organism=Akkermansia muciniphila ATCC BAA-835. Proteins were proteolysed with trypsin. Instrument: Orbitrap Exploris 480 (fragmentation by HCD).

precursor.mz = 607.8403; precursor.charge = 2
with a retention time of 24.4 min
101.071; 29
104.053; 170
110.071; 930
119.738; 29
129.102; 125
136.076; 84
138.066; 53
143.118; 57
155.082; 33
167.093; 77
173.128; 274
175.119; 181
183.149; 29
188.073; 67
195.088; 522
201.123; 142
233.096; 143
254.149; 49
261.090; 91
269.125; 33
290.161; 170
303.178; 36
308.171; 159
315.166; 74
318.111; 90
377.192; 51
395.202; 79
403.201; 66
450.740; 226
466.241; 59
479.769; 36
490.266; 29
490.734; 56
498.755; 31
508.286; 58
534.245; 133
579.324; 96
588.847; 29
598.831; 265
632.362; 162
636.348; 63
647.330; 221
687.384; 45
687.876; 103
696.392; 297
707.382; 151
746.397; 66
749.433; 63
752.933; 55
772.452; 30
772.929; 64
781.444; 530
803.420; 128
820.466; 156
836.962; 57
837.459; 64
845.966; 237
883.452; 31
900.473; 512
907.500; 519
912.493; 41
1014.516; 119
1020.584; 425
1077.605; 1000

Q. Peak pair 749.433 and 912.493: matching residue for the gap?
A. The observed gap, 163.060, agrees with the residue mass of tyrosine (Y), 163.063.

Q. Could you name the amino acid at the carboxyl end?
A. Residue: arginine (R).

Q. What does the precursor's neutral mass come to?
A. Multiplying (m/z − 1.00728) by 2 gives a neutral mass of 1213.666 Da.

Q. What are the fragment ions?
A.
y1 +R: 175.119
y2 +Q: 303.178
y3 +Y: 466.241
y4 +L: 579.324
y5 +Q: 707.382
y6 +L: 820.466
y7 +S: 907.500
y8 +L: 1020.584
y9 +G: 1077.605
b2 +HG: 195.088
b3 +L: 308.171
b4 +S: 395.202
b5 +L: 508.286
b6 +Q: 636.348
b7 +L: 749.433
b8 +Y: 912.493
b3-H2O: 290.161
b4-H2O: 377.192
a2: 167.093
p-H2O²⁺: 598.831
int LS-CO: 173.128
int LS: 201.123
imm(Q): 101.071
imm(H): 110.071
imm(Y): 136.076

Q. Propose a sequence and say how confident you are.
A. HGLSLQLYQR
ID confidence: 90%

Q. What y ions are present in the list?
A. y1, y2, y3, y4, y5, y6, y7, y8 and y9.

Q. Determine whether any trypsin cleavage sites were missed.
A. Count: 0.